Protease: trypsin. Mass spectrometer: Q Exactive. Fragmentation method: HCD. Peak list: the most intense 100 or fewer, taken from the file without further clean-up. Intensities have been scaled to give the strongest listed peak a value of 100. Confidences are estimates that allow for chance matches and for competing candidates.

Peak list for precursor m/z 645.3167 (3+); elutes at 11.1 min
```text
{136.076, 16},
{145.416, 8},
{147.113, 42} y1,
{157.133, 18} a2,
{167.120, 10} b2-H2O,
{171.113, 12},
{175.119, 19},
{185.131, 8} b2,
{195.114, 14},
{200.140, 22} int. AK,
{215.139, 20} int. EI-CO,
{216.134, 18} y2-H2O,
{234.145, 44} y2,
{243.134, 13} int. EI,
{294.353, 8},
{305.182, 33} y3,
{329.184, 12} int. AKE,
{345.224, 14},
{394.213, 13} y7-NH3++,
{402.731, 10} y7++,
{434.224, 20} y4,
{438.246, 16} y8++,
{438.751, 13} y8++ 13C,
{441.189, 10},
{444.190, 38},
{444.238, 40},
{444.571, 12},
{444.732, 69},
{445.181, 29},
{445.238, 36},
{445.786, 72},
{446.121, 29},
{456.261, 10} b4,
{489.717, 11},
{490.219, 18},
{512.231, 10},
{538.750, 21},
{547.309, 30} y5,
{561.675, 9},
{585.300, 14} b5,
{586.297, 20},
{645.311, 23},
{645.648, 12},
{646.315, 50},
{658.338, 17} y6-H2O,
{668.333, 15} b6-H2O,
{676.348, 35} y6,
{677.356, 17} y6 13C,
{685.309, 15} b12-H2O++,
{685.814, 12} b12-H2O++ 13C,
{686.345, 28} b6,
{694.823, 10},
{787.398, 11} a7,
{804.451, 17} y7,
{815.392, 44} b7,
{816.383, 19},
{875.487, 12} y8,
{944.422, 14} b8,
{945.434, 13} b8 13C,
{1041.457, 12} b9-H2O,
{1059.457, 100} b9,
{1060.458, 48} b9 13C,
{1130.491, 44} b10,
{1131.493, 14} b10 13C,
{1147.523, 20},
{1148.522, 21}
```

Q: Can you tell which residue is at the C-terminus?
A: It is lysine (K).

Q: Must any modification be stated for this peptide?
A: No, none to report.

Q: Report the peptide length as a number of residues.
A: Residues: 17.

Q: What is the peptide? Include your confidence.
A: ALRDETEEDAKEIEASK
Confidence: 0.99

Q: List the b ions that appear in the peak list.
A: b2, b4, b5, b6, b7, b8, b9 and b10.

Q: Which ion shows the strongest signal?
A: At m/z 1059.457 the ion is b9, which denotes the first 9 residues (ALRDETEED), charge 1+.

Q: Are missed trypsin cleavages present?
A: 2: after R3 and K11.

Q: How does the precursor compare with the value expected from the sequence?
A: The error is +0.3 ppm, given a calculated m/z of 645.3165.